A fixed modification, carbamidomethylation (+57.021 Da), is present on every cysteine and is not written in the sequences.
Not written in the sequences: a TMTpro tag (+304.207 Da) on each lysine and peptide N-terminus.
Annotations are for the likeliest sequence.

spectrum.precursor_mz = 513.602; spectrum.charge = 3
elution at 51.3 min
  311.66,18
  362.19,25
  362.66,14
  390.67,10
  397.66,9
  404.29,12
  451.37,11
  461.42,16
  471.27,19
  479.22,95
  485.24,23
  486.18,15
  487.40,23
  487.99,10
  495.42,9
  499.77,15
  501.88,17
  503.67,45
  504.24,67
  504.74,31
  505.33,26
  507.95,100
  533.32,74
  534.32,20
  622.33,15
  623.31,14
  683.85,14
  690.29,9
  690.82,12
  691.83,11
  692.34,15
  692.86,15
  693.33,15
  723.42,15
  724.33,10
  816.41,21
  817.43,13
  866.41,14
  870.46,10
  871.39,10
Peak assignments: 485.24 is y3, 622.33 is y4, 311.66 is y4²⁺, 723.42 is y5, 362.19 is y5²⁺, 504.24 is y8²⁺, 404.29 is b1, 533.32 is b2, 816.41 is b5, 507.95 is precursor-H2O³⁺, 534.32 is b2 iso1, 817.43 is b5 iso1
Match: VEPGETHFYR
Chance of being right: 99%
Modified residues: only the fixed ones | Elemental formula: C64[13C]7H104N16[15N]2O20 | Intensity explained: 44% | Cleavages seen: 5 of 9 | Observed mass: 1537.784 Da | Order not shown by the fragments: P3-E5, F8-R10

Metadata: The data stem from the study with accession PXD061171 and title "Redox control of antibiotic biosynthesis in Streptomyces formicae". Material from Streptomyces formicae was analysed. Recorded for this sample: material: whole-cell biomass; medium: SFM agar; time: 5 days growth. Enzyme: trypsin. Fragmentation: CID; instrument: Orbitrap Eclipse. Low-resolution MS/MS; allow 0.5 m/z on fragment masses.